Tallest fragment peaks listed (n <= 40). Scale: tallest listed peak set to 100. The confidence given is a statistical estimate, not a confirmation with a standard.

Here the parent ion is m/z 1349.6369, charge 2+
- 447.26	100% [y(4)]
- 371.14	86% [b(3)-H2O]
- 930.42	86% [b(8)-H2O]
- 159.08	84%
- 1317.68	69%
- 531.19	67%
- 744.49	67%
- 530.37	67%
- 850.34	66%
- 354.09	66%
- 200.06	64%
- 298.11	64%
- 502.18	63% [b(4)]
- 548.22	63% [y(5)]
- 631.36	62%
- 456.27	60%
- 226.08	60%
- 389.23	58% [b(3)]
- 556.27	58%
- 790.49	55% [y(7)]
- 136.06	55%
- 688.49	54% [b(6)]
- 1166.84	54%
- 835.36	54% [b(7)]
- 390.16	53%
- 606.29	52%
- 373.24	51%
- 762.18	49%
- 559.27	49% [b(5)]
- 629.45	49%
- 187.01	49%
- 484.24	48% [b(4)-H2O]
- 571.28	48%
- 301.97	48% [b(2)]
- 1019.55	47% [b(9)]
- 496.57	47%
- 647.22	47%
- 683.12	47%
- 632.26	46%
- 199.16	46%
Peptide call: WDSLGEFLALGASLEDM[+15.9949]GNKTGNEK
Certainty: fairly high
Mods: oxidation on M17 | Chemical formula: C116H180N30O42S | Backbone bonds with an ion: 10 of 24 | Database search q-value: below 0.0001 | Protein match: Isocitrate dehydrogenase [NADP] (MSMEG_1654, A0QSZ3) | Residues the ladder does not order: W1-D2, L8-A9, L10-G18, N19-K20, G22-K25

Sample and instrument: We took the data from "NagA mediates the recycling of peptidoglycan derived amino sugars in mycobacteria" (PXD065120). The sample was sourced from Mycolicibacterium smegmatis. The sample: material: whole cells; medium: Middlebrook 7H9; time: mid-exponential phase (OD600 0.8); genotype: nagA deletion mutant. Proteolysis was carried out with trypsin. Instrument = Orbitrap Fusion. Low-resolution MS/MS; allow 0.5 m/z on fragment masses.